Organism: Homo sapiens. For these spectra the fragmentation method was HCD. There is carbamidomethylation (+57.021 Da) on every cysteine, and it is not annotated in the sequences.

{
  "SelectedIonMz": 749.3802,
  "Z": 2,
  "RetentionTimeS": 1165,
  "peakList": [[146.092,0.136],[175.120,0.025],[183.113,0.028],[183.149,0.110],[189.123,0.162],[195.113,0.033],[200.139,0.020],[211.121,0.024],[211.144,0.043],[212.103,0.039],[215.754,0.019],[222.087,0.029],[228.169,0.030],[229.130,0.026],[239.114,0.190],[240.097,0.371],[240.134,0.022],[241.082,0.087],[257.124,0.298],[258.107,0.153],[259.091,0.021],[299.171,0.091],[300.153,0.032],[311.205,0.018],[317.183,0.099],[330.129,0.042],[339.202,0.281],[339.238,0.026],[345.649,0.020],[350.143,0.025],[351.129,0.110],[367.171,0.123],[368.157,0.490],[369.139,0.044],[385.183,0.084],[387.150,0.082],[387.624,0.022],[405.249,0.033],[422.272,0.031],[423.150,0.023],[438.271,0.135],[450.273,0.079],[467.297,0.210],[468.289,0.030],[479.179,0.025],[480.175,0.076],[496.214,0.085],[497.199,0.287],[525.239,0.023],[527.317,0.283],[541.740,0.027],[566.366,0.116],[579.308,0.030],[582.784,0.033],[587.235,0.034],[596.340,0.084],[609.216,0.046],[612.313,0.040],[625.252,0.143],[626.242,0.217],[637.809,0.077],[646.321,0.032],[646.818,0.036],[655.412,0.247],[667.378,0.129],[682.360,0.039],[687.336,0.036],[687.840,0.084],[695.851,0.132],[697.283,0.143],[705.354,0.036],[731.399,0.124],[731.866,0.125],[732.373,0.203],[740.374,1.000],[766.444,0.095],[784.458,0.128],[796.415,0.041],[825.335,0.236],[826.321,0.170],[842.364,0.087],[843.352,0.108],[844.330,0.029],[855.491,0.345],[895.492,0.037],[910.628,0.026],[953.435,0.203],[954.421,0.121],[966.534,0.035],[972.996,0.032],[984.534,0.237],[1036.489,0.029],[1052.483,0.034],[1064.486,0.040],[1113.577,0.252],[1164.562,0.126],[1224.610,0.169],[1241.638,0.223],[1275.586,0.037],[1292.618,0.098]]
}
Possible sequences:
  QQQEEAEKPLQVA - 99%
PTMs: none; Calculated mass: 1496.7471 Da; Error: -0.8 ppm; Neutral mass: 1496.746 Da; Order not shown by the fragments: P9-L10, V12-A13
What each peak is: 189.123 [y2] | 317.183 [y3] | 527.317 [y5] | 655.412 [y6] | 784.458 [y7] | 855.491 [y8] | 984.534 [y9] | 1113.577 [y10] | 1241.638 [y11] | 257.124 [b2] | 385.183 [b3] | 843.352 [b7] | 299.171 [y3-H2O] | 300.153 [y3-NH3] | 766.444 [y7-H2O] | 966.534 [y9-H2O] | 1224.610 [y11-NH3] | 612.313 [y11-H2O++] | 239.114 [b2-H2O] | 240.097 [b2-NH3] | 367.171 [b3-H2O] | 368.157 [b3-NH3] | 496.214 [b4-H2O] | 497.199 [b4-NH3] | 625.252 [b5-H2O] | 626.242 [b5-NH3] | 697.283 [b6-NH3] | 825.335 [b7-H2O] | 826.321 [b7-NH3] | 953.435 [b8-H2O] | 954.421 [b8-NH3] | 1164.562 [b10-NH3] | 582.784 [b10-NH3++] | 1292.618 [b11-NH3] | 646.321 [b11-H2O++] | 646.818 [b11-NH3++] | 695.851 [b12-H2O++] | 229.130 [a2] | 740.374 [parent-H2O++] | 183.149 [int(PL-CO)] | 211.144 [int(PL)] | 241.082 [int(EE-H2O)] | 258.107 [int(QE)] | 259.091 [int(EE)] | 330.129 [int(EEA)] | 339.202 [int(PLQ)] | 339.238 [int(KPL)] | 369.139 [int(QEE-H2O)] | 387.150 [int(QEE)] | 438.271 [int(PLQV)] | 467.297 [int(KPLQ)]